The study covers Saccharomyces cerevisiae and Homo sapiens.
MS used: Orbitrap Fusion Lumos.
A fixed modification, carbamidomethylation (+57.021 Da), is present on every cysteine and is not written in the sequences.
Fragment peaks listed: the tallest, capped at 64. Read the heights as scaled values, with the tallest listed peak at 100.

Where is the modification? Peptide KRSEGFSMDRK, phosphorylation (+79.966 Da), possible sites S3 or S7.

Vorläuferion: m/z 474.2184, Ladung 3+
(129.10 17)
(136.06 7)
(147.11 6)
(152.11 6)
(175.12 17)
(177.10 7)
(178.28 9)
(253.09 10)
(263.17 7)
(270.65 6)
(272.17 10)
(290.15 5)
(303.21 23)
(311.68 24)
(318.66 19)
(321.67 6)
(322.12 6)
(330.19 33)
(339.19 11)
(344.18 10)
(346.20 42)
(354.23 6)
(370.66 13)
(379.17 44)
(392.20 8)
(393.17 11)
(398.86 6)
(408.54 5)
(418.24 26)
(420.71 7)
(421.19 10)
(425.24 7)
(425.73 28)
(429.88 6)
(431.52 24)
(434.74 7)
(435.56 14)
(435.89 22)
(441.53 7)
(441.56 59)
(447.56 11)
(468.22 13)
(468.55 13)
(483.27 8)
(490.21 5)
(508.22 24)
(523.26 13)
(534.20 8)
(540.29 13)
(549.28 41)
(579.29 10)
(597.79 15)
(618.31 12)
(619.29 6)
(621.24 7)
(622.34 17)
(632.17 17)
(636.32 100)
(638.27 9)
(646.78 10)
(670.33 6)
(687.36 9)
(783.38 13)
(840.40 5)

The peptide is KRS[+79.9663]EGFSMDRK, with the modification on S3. y5^2 at 318.66, y5 at 636.32 and y6 at 783.38 will fit S3 but will not fit S7.

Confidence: 0.99
Matched peaks:
* 147.11 = y1
* 303.21 = y2
* 152.11 = y2^2
* 418.24 = y3
* 549.28 = y4
* 636.32 = y5
* 318.66 = y5^2
* 783.38 = y6
* 392.20 = y6^2
* 840.40 = y7
* 420.71 = y7^2
* 646.78 = y10^2
* 431.52 = y10^3
* 638.27 = b5
* 393.17 = b6^2
* 129.10 = y1-18
* 618.31 = y5-18
* 619.29 = y5-17
* 597.79 = y10-98^2
* 354.23 = b3-98
* 483.27 = b4-98
* 540.29 = b5-98
* 621.24 = b5-17
* 270.65 = b5-98^2
* 687.36 = b6-98
* 344.18 = b6-98^2
* 441.56 = prec-98^3
* 468.22 = prec-18^3
* 468.55 = prec-17^3
* 490.21 = int SMDR